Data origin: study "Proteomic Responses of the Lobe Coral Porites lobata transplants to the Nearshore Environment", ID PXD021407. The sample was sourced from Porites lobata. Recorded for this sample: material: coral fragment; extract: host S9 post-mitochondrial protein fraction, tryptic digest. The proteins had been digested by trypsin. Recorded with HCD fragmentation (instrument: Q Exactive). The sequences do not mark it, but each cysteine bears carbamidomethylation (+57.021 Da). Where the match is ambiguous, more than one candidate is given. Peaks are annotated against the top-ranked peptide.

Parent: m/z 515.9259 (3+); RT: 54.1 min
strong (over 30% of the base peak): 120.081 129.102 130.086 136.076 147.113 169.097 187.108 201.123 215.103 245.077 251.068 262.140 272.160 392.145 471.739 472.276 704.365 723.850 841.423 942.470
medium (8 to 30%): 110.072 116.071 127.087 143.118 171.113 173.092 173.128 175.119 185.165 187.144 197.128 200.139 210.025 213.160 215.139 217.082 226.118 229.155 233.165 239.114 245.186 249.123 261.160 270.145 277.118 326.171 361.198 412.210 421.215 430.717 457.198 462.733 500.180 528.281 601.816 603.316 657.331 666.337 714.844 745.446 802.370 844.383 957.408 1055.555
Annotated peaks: 110.072 [Imm-H], 120.081 [Imm-F], 129.102 [y1-H2O], 130.086 [y1-NH3], 147.113 [y1], 187.108 [a2], 187.144 [int. IT-CO], 197.128 [int. IT-H2O], 215.103 [b2], 215.139 [int. IT], 217.082 [int. DE-CO], 233.165 [int. FI-CO], 239.114 [int. TH], 245.077 [int. DE], 249.123 [int. EF-CO], 261.160 [int. FI], 262.140 [y2], 277.118 [int. EF], 326.171 [int. PLD], 392.145 [int. DEF], 412.210 [y7-H2O(2+)], 421.215 [y7(2+)], 462.733 [y8-H2O(2+)], 471.739 [y8(2+)], 472.276 [y4], 528.281 [y9(2+)], 601.816 [y10(2+)], 603.316 [y5], 657.331 [y11-H2O(2+)], 666.337 [y11(2+)], 704.365 [y6], 714.844 [y12-H2O(2+)], 723.850 [y12(2+)], 841.423 [y7], 942.470 [y8], 1055.555 [y9]
Candidate peptides:
1) VDEFITHTMPLDK (99%)
Modified residues: none; Error: +0.9 ppm; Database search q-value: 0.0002; Source protein: S-(hydroxymethyl)glutathione dehydrogenase (PLOB_00029946, A0ABN8NYL9); Protein positions: 339-351; Taxon: Porites lobata; Neutral mass: 1544.756 Da; Order taken from the database: P10-L11